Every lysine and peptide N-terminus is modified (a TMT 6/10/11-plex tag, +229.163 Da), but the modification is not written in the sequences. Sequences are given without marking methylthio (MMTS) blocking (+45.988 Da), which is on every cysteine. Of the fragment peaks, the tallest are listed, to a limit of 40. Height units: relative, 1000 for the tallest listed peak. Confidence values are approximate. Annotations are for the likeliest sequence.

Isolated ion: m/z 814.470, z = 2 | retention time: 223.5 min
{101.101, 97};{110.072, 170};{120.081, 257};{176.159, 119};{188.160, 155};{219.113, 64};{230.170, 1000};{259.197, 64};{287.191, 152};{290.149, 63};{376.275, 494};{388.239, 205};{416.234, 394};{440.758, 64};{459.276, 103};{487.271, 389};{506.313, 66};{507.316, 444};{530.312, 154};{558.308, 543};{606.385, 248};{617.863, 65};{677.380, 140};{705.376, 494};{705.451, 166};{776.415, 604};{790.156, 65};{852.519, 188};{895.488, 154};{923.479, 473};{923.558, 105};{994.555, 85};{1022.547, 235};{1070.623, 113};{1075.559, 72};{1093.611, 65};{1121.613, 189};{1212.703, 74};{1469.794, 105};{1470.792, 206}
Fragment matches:
| m/z | ion |
|---|---|
| 376.275 | y1 +K |
| 507.316 | y2 +M |
| 606.385 | y3 +V |
| 705.451 | y4 +V |
| 852.519 | y5 +F |
| 923.558 | y6 +A |
| 1070.623 | y7 +F |
| 1212.703 | y9 +AA |
| 287.191 | b1 +G |
| 416.234 | b2 +E |
| 487.271 | b3 +A |
| 558.308 | b4 +A |
| 705.376 | b5 +F |
| 776.415 | b6 +A |
| 923.479 | b7 +F |
| 1022.547 | b8 +V |
| 1121.613 | b9 +V |
| 259.197 | a1 |
| 388.239 | a2 |
| 459.276 | a3 |
| 530.312 | a4 |
| 677.380 | a5 |
| 895.488 | a7 |
| 994.555 | a8 |
| 219.113 | internal-AF |
| 290.149 | internal-AAF |
| 120.081 | imm. F |
| 230.170 | intact tag |
Candidate: GEAAFAFVVMK
Conf.: confident, 99%
Elemental formula: C71[13C]8H124N14[15N]2O18S
Theoretical neutral mass: 1626.9209 Da
Source protein: Propionate--CoA ligase (ACSS1, G1T4S6)
Location: 531-541
Species: Oryctolagus cuniculus
Neutral mass: 1626.925 Da

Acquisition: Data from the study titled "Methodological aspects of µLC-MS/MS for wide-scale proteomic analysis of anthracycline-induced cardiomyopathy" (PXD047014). Sample: Oryctolagus cuniculus. Experimental condition: strain: New Zealand White; material: left ventricular myocardium; tmt channels: daunorubicin-treated and saline control, 3 animals each. Protease for the digest: trypsin. Acquisition details: instrument Q Exactive, fragmentation HCD.